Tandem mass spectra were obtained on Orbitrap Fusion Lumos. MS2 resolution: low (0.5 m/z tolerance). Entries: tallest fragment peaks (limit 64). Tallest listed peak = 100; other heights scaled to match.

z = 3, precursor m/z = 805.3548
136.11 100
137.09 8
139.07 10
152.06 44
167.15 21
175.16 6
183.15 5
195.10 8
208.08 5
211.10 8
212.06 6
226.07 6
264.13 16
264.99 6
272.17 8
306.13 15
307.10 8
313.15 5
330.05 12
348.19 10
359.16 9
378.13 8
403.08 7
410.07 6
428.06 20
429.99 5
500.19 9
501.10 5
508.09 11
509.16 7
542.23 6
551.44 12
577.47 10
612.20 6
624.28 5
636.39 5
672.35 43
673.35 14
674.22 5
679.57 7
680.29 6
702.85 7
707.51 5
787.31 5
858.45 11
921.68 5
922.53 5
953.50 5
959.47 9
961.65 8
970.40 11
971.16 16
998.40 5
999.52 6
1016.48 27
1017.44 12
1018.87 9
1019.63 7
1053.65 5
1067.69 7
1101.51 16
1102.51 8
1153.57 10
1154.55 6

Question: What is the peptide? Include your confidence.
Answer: LPS(+79.97)PPNTVDMEHGTWPSESPR
P(correct): 98%

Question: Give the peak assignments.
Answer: 175.16 -> y(1) | 183.15 -> a(2) | 211.10 -> b(2) | 272.17 -> y(2) | 359.16 -> y(3) | 378.13 -> b(3) | 577.47 -> y(10)++ | 672.35 -> y(6) | 673.35 -> y(6) isotope | 707.51 -> y(12)++ | 787.31 -> b(7) | 858.45 -> y(7) | 959.47 -> y(8) | 961.65 -> y(17)-H2O++ | 970.40 -> y(17)++ | 998.40 -> y(9)-H2O | 999.52 -> y(9)-NH3 | 1016.48 -> y(9) | 1017.44 -> y(9) isotope | 1018.87 -> y(18)++ | 1053.65 -> y(19)-H3PO4++ | 1153.57 -> y(10) | 1154.55 -> y(10) isotope